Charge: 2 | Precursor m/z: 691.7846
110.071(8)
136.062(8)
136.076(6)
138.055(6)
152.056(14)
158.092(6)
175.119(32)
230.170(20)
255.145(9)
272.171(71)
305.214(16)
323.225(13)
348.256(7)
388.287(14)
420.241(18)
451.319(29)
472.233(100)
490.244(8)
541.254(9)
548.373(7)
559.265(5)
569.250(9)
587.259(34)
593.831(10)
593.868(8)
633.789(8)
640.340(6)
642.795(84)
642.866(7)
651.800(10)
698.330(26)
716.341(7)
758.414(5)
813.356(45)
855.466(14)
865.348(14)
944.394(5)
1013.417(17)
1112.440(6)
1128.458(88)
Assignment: [TMTpro]-DYDDMS[Phospho]PR, confident
Elemental formula: C48[13C]7H85N12[15N]2O23PS
Calculated monoisotopic mass: 1381.5546 Da
Matched intensity: 60%
Cleavages seen: 6 of 7
Protein match: Heterogeneous nuclear ribonucleoprotein K (Hnrnpk, P61979)
Position in protein: 279-286
Measured neutral mass: 1381.555 Da
Explained peaks: y1 175.119, y2 272.171, b1 420.241, b3 698.330, b4 813.356, b5 944.394, y1-NH3 158.092, y2-NH3 255.145, y4-H3PO4 472.233, y5-H3PO4 587.259, y7-H3PO4 865.348, b6-H3PO4 1013.417, parent-H3PO4^2 642.795, Imm-Y 136.076, cleaved tag 305.214

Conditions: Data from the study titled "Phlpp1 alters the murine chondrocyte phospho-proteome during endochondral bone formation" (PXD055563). The origin of the sample is Mus musculus. The sample: material: chondrocytes; extract: phosphopeptide enriched (Fe-NTA); fraction: 12. Protease used: trypsin. The instrument in this experiment was Orbitrap Fusion Lumos.